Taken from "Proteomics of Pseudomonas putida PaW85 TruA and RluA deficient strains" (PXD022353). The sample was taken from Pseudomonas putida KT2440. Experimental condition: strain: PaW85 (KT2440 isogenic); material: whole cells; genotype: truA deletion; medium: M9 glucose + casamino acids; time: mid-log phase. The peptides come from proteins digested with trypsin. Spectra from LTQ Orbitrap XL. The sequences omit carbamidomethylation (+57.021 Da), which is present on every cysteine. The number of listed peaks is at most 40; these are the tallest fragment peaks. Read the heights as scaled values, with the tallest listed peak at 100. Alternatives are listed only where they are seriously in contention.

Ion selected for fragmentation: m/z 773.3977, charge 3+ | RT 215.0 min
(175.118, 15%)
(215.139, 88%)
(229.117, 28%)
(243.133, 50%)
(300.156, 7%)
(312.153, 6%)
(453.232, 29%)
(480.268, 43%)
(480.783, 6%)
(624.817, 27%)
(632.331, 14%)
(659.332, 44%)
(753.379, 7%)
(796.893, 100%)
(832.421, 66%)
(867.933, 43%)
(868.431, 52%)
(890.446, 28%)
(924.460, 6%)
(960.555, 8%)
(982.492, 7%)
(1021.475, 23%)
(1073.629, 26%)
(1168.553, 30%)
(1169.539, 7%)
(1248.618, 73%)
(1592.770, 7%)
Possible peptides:
#1 ELLDLAAPDVLFMHCLPAHR | 99%
Chemical formula: C104H164N28O28S2
Calculated monoisotopic mass: 2317.1711 Da
Explained intensity: 75%
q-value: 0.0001
From protein: Ornithine carbamoyltransferase (argF, Q88NX4)
Position in protein: 245-264
Species: Pseudomonas putida
Order taken from the database: E1-L2, L3-D4, P8-L11, C15-L16, P17-H19
Fragment ions: 175.12 [y1+], 215.14 [a2+], 229.12 [internal LD], 243.13 [b2+], 300.16 [internal DLA], 312.15 [internal PDV], 453.23 [b4-H2O+], 480.27 [y4+], 753.38 [y6+], 796.89 [y13++], 832.42 [y14++], 867.93 [y15++], 868.43 [y15++ 13C], 890.45 [y7+], 924.46 [y16++], 1021.48 [y8+], 1168.55 [y9+], 1592.77 [y13+]